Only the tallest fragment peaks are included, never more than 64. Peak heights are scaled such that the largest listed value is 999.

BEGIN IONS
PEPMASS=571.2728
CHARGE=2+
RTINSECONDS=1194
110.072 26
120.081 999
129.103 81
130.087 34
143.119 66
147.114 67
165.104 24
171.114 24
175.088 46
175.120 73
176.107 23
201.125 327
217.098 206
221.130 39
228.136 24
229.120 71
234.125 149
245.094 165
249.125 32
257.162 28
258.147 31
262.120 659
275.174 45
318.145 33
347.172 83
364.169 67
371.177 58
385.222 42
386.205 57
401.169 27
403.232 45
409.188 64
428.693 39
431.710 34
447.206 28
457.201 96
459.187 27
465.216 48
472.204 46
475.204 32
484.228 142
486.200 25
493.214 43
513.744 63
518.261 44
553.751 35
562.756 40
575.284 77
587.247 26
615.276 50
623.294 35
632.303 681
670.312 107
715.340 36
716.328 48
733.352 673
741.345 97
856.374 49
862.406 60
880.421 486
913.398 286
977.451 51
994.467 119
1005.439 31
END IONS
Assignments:
| m/z | ion |
|---|---|
| 147.114 | y1 +K |
| 275.174 | y2 +Q |
| 403.232 | y3 +Q |
| 518.261 | y4 +D |
| 575.284 | y5 +G |
| 632.303 | y6 +G |
| 733.352 | y7 +T |
| 880.421 | y8 +F |
| 994.467 | y9 +N |
| 262.120 | b2 +FN |
| 409.188 | b3 +F |
| 129.103 | y1-H2O |
| 130.087 | y1-NH3 |
| 257.162 | y2-H2O |
| 258.147 | y2-NH3 |
| 385.222 | y3-H2O |
| 386.205 | y3-NH3 |
| 615.276 | y6-NH3 |
| 715.340 | y7-H2O |
| 716.328 | y7-NH3 |
| 862.406 | y8-H2O |
| 431.710 | y8-H2O++ |
| 245.094 | b2-NH3 |
| 493.214 | b4-NH3 |
| 234.125 | a2 |
| 562.756 | precursor-NH3++ |
| 221.130 | internal FT-CO |
| 249.125 | internal FT |
| 120.081 | F immonium |
Rank 1: FNFTGGDQQK, probability 99%
Molecular formula: C50H72N14O17
Precursor error: +9.7 ppm
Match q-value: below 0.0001
Observed mass: 1140.531 Da
Order taken from the database: none

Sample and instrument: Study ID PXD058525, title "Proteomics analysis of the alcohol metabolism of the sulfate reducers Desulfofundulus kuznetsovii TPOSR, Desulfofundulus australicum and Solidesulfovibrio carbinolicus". Experimental condition: material: cells; genotype: wild type; treatment: electron donor: methanol; dose: 20 mM; medium: sulfate basal medium with cobalt and vitamin B12; time: mid-exponential phase. Digestion was done with trypsin. The instrument in this experiment was Orbitrap Exploris 480; ions were fragmented by HCD.